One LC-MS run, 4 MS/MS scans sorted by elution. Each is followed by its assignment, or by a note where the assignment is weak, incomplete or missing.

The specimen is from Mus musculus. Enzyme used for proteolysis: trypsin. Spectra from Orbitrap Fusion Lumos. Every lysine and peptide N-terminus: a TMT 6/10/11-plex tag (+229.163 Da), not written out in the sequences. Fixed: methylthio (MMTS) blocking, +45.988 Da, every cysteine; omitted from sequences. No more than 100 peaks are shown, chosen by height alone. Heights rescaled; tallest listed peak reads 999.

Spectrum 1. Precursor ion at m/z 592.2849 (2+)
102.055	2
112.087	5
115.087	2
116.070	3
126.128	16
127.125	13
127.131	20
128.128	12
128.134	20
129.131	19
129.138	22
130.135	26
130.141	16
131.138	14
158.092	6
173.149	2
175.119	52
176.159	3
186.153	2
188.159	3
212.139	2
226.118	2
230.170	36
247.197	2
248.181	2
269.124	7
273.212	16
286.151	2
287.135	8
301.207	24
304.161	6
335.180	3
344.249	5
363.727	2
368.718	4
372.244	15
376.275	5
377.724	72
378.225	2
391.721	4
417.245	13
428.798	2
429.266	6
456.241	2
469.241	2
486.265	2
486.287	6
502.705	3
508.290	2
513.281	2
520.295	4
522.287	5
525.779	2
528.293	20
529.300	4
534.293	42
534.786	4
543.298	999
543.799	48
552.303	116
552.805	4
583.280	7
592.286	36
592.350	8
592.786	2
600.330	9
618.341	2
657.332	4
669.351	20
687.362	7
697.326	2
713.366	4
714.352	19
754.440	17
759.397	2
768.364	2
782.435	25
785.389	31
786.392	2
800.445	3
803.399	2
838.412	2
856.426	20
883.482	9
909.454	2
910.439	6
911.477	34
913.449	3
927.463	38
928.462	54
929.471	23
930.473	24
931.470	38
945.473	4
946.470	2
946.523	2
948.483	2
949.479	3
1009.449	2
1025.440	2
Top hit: AAGGGGS[+79.9663]LER
Conf.: 75%
Assignments: imm(E) = 102.055, imm(R-NH3) = 112.087, tag reporter = 126.128, tag reporter = 127.125, tag reporter = 127.131, tag reporter = 128.128, tag reporter = 128.134, tag reporter = 129.131, tag reporter = 129.138, tag reporter = 130.135, tag reporter = 130.141, tag reporter = 131.138, y1-NH3 = 158.092, y1 = 175.119, intact tag = 230.170, a1 = 273.212, y2-H2O = 286.151, y2-NH3 = 287.135, b1 = 301.207, y2 = 304.161, a2 = 344.249, b2 = 372.244, y3 = 417.245, b3 = 429.266, y4-H3PO4 = 486.265, b4 = 486.287, parent-H3PO4++ = 543.298, parent-H3PO4++ 13C = 543.799, parent-H2O++ = 583.280, parent++ = 592.286, parent++ 13C = 592.786, b6 = 600.330, y7-H3PO4 = 657.332, b7-H3PO4 = 669.351, y8-H3PO4 = 714.352, b8-H3PO4 = 782.435, y9-H3PO4 = 785.389, y9-H3PO4 13C = 786.392, b9-H3PO4 = 911.477, b9 = 1009.449

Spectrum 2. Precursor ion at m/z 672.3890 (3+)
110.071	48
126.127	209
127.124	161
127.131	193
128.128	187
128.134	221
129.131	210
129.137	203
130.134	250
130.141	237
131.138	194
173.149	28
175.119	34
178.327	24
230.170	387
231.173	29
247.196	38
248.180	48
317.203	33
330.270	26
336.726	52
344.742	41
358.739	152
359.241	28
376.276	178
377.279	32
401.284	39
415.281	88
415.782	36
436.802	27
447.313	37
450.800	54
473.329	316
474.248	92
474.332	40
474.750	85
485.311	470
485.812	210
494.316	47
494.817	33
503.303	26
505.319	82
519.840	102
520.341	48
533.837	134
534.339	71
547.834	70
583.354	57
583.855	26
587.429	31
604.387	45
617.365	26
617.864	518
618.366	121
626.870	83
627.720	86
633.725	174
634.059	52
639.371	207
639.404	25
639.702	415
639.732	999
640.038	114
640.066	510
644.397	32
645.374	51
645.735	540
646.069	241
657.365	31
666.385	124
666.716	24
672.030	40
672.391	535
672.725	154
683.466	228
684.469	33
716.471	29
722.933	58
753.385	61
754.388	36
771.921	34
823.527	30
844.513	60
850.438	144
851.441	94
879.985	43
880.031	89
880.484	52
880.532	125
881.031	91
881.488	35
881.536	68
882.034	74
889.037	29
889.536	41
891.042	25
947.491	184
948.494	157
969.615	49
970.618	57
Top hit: SSVFSKAS[+79.9663]PLPK
Conf.: 99%
Assignments: tag reporter = 126.127, tag reporter = 127.124, tag reporter = 127.131, tag reporter = 128.128, tag reporter = 128.134, tag reporter = 129.131, tag reporter = 129.137, tag reporter = 130.134, tag reporter = 130.141, tag reporter = 131.138, intact tag = 230.170, intact tag 13C = 231.173, b1 = 317.203, y1 = 376.276, y1 13C = 377.279, y2 = 473.329, y2 13C = 474.332, b3 = 503.303, b6++ = 547.834, b7++ = 583.354, b7++ 13C = 583.855, b8-H3PO4++ = 617.864, b8-H3PO4++ 13C = 618.366, parent-H3PO4+++ = 639.732, parent-H3PO4+++ 13C = 640.066, parent-H2O+++ = 666.385, parent-H2O+++ 13C = 666.716, parent+++ = 672.391, parent+++ 13C = 672.725, y4 = 683.466, y4 13C = 684.469, b10-H3PO4++ = 722.933, b10++ = 771.921, y6-H3PO4 = 823.527

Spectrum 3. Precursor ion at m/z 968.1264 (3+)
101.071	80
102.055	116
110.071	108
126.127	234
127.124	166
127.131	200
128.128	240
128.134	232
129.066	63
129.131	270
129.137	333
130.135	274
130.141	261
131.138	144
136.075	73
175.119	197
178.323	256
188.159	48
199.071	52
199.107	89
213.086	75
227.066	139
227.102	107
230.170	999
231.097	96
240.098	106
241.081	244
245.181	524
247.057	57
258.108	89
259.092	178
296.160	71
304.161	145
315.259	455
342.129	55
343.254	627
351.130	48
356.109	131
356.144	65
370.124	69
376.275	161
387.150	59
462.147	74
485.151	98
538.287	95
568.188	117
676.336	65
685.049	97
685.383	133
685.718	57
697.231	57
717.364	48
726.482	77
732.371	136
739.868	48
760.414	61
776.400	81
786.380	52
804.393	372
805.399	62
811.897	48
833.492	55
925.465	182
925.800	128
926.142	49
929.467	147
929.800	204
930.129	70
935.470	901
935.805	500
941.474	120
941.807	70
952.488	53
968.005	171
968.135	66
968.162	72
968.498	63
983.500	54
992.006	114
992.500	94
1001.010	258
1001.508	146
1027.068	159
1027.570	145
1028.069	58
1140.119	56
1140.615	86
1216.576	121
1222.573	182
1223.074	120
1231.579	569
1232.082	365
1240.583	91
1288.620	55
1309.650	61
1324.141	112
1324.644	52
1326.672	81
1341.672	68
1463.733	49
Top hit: IPCSQPPTIEHGSINLPRS[+79.9663]SEER
Conf.: 55%
Lower-ranked matches: IPCSQPPTIEHGSINLPRSS[+79.9663]EER (40%)
Same sequence; the site is what is uncertain.
Assignments under the best match: imm(Q) = 101.071, imm(E) = 102.055, imm(H) = 110.071, tag reporter = 126.127, tag reporter = 127.124, tag reporter = 127.131, tag reporter = 128.128, tag reporter = 128.134, tag reporter = 129.131, tag reporter = 129.137, tag reporter = 130.135, tag reporter = 130.141, tag reporter = 131.138, y1 = 175.119, intact tag = 230.170, internal-PPT = 296.160, y2 = 304.161, a1 = 315.259, b1 = 343.254, internal-PCSQ = 462.147, internal-PPTIE = 538.287, b4 = 676.336, y13-H3PO4++ = 732.371, b11++ = 739.868, a5 = 776.400, b5-H2O = 786.380, b5 = 804.393, b5 13C = 805.399, b13++ = 811.897, b15++ = 925.465, parent-H3PO4+++ = 935.470, parent-H3PO4+++ 13C = 935.805, y17-H3PO4++ = 952.488, parent+++ = 968.135, y18-H3PO4++ = 1001.010, y18-H3PO4++ 13C = 1001.508, y22-H3PO4++ = 1231.579, y22-H3PO4++ 13C = 1232.082, y12-H3PO4 = 1326.672, b10 = 1341.672, y13-H3PO4 = 1463.733

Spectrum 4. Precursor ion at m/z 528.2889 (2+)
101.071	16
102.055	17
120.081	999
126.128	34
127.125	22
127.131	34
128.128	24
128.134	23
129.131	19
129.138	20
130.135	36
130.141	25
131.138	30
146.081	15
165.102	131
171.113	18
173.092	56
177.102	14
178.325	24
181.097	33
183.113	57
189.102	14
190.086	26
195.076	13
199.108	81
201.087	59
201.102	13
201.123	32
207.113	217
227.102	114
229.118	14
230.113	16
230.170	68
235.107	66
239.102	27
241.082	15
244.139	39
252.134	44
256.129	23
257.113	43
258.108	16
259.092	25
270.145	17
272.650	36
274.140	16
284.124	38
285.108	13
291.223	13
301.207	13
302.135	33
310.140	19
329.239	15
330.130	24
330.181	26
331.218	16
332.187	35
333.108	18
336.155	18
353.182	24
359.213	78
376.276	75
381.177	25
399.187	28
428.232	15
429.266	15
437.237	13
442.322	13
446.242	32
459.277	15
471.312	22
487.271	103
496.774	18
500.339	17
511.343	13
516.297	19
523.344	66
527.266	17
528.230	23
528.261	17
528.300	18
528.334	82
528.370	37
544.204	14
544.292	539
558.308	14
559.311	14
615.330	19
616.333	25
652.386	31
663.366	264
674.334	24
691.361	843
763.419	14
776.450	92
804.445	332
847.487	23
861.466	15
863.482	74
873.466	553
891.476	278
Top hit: no confident match